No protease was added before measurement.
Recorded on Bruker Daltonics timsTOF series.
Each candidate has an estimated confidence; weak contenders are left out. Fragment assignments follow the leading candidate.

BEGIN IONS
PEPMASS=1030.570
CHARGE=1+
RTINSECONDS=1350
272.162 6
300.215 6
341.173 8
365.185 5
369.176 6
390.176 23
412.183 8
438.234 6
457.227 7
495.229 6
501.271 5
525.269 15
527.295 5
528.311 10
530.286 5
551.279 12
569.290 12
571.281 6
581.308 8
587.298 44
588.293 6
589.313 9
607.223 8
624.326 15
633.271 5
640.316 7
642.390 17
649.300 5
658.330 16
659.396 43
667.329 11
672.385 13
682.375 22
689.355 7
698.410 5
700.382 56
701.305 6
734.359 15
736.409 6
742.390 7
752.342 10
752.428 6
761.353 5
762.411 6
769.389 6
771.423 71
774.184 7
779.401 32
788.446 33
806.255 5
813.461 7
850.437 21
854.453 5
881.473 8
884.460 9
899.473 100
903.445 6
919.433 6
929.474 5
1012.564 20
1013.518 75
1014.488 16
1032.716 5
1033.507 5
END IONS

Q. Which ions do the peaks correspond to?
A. 659.396 -> y6; 788.446 -> y7 +E; 587.298 -> b5; 700.382 -> b6 +L; 771.423 -> b7 +A; 899.473 -> b8 +Q; 569.290 -> b5-H2O; 682.375 -> b6-H2O; 881.473 -> b8-H2O; 672.385 -> a6; 1012.564 -> precursor-H2O; 272.162 -> int. SLA; 588.293 -> b5 isotope

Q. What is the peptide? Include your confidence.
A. {"IEEKSLAQL": "very high"}